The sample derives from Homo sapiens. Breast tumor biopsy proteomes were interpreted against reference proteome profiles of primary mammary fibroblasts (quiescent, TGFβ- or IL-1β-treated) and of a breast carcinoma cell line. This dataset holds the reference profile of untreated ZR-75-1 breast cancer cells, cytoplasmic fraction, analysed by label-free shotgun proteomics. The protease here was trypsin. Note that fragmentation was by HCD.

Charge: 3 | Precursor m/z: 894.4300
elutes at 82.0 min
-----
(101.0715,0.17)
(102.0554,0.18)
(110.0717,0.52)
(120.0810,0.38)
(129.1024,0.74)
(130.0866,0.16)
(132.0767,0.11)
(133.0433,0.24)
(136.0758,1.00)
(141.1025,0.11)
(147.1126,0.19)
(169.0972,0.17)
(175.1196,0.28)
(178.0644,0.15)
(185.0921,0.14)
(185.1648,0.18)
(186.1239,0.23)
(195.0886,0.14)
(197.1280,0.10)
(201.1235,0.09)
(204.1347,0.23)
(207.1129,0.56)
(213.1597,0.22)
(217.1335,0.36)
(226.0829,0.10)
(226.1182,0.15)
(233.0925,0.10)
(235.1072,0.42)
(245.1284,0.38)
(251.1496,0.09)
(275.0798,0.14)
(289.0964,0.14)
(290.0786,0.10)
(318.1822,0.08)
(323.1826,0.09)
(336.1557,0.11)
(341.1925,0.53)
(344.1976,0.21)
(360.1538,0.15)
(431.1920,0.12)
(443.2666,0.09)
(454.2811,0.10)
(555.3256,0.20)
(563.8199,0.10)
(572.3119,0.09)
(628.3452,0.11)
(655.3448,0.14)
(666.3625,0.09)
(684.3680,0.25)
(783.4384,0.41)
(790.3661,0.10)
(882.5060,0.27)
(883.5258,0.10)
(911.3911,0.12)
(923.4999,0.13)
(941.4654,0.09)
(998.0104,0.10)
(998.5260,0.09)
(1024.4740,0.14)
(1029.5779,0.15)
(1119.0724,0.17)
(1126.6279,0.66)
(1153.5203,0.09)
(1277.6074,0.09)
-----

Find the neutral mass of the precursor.
The value is 2680.268 Da, the product of (m/z − 1.00728) and 3.

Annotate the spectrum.
147.1126 y1; 204.1347 y2; 341.1925 y3; 454.2811 y4; 555.3256 y5; 684.3680 y6; 783.4384 y7; 882.5060 y8; 1029.5779 y9; 1126.6279 y10; 563.8199 y10^2+; 235.1072 b2; 336.1557 b3; 911.3911 b8; 1024.4740 b9; 1153.5203 b10; 129.1024 y1-H2O; 130.0866 y1-NH3; 186.1239 y2-H2O; 323.1826 y3-H2O; 666.3625 y6-H2O; 941.4654 y16-H2O^2+; 207.1129 a2; 195.0886 int. HG; 217.1335 int. PF-CO; 226.1182 int. QP; 245.1284 int. PF; 251.1496 int. LH; 275.0798 int. NC[Carbamidomethyl]; 289.0964 int. C[Carbamidomethyl]Q; 290.0786 int. C[Carbamidomethyl]E; 344.1976 int. PFV; 443.2666 int. PFVV; 572.3119 int. PFVVE; 101.0715 Imm-Q; 102.0554 Imm-E; 110.0717 Imm-H; 120.0810 Imm-F; 133.0433 Imm-C(cam); 136.0758 Imm-Y

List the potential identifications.
YATTGKC[Carbamidomethyl]ELENC[Carbamidomethyl]QPFVVETLHGK
How sure: confident

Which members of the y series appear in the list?
y1, y2, y3, y4, y5, y6, y7, y8, y9 and y10.